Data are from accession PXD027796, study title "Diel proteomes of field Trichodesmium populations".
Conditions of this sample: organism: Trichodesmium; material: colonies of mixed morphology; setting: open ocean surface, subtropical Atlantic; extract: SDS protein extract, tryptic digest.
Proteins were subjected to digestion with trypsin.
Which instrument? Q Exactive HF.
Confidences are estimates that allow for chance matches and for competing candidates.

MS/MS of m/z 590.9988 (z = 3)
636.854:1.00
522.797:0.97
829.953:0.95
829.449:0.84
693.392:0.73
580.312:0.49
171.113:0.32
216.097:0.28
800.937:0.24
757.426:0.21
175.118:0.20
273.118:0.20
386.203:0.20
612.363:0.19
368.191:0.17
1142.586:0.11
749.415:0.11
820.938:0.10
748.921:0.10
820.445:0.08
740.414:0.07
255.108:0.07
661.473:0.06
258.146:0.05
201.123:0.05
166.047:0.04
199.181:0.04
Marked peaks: 636.85 [y11 2+]; 522.80 [y9 2+]; 829.95 [y15 2+ M+1]; 829.45 [y15 2+]; 693.39 [y12 2+]; 580.31 [y10 2+]; 171.11 [b2]; 216.10 [int(SQ)]; 800.94 [y14 2+]; 757.43 [y13 2+]; 175.12 [y1]; 273.12 [int(GSQ)]; 386.20 [b4]; 612.36 [b6]; 368.19 [b4-H2O]; 1142.59 [b11]; 820.94 [y15-NH3 2+]; 748.92 [y13-NH3 2+]; 820.45 [y15-H2O 2+]; 740.41 [y6-NH3]; 255.11 [int(GSQ-H2O)]; 258.15 [b3]; 201.12 [int(SL)]
Rank 1: IGSQIIDSSLQGQLRR (confidence 0.99)
Modifications: none | Calculated mass: 1769.9748 Da | Explained intensity: 97% | Bonds covered: 9 of 15 | Precursor neutral mass: 1769.975 Da | Residues whose order the peaks leave open: S8-Q11, G12-R15